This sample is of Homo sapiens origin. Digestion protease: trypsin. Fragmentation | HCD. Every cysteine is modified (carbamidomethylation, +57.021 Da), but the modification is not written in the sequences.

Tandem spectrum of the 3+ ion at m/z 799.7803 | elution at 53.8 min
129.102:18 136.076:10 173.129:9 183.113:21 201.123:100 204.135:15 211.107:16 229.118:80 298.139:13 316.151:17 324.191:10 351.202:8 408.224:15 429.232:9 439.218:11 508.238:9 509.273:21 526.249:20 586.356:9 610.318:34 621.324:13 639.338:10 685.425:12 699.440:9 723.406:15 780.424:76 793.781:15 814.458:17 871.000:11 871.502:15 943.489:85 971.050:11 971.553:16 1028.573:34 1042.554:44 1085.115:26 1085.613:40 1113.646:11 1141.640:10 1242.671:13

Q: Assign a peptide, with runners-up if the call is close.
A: EVIDSIIKEKTVVYGITTGFGK
P(correct): 99%

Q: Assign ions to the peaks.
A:
  201.123 a2
  943.489 y9
  229.118 b2
  780.424 y8
  1042.554 y10
  1085.613 y20^2+ isotope
  610.318 y6
  1028.573 y19^2+
  1085.115 y20^2+
  509.273 y5
  526.249 b5-H2O
  129.102 y1-H2O
  316.151 IDS internal
  814.458 y15^2+
  211.107 b2-H2O
  971.553 y18^2+ isotope
  408.224 y4
  793.781 precursor-H2O^3+
  871.502 y16^2+ isotope
  723.406 y7
  204.135 y2
  298.139 IDS-H2O internal
  1242.671 y12
  971.050 y18^2+
  871.000 y16^2+
  439.218 b4-H2O
  639.338 b6-H2O
  1141.640 y11
  324.191 b3-H2O
  136.076 immonium Y
  429.232 IDSI internal
  351.202 y3